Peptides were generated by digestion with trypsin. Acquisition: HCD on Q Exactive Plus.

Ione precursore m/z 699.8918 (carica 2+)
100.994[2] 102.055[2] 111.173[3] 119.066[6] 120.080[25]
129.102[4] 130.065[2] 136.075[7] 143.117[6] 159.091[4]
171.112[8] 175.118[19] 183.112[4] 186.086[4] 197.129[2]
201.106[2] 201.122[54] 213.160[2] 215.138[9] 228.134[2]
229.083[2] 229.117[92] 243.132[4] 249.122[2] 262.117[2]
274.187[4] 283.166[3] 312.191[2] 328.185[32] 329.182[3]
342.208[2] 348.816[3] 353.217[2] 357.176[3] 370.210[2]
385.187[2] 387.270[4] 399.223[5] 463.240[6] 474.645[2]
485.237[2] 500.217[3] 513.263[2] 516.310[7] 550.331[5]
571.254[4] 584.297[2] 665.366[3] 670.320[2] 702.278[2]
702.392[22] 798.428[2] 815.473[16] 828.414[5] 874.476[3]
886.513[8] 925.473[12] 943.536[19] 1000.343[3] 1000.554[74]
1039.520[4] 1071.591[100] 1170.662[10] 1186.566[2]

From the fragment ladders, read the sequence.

A neutral mass of 1397.769 Da follows from the precursor at m/z 699.8918 with charge 2+.

From a start of water plus a proton (19.018), the y ions read from the C-terminal end:
y1 175.118: +156.100 = R
y2 274.187: +99.069 = V
y3 387.270: +113.083 = L/I
y4 516.310: +129.040 = E
y5 702.392: +186.082 = W
y6 815.473: +113.081 = L/I
y7 886.513: +71.040 = A
y8 943.536: +57.023 = G
y9 1000.554: +57.018 = G
y10 1071.591: +71.037 = A
y11 1170.662: +99.071 = V
The whole peptide (MH+) lies 228.11 above the last y ion, matching perhaps D + L/I, or E + V (order unknown)

With a proton (1.007) as the starting point, the b ladder from the N-terminus reads:
b2 229.117: +228.110 = perhaps D + L/I, or E + V, or M + P (order unknown)
b3 328.185: +99.068 = V
b4 399.223: +71.038 = A
b? 513.263: +114.040 = a mass that would fit N, or G + G
b? 584.297: +71.034 = A

These steps get as far as (228.110 Da)VAGGALWELVR, leaving the gaps open. Read L as L or I.

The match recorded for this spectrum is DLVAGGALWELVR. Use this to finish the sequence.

DL weighs 228.111, for the gap of 228.110.
The whole peptide comes to 1397.767 Da, against 1397.769 measured.

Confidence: 99%
Fragment assignments: 102.06 imm(E), 143.12 int. VA-CO, 159.09 imm(W), 171.11 int. VA, 175.12 y1, 186.09 int. AGG, 201.12 a2, 213.16 int. LV, 215.14 int. EL-CO, 228.13 int. VAG, 229.12 b2, 243.13 int. EL, 274.19 y2, 328.19 b3, 387.27 y3, 399.22 b4, 513.26 b6, 516.31 y4, 584.30 b7, 702.39 y5, 815.47 y6, 886.51 y7, 943.54 y8, 1000.55 y9, 1071.59 y10, 1170.66 y11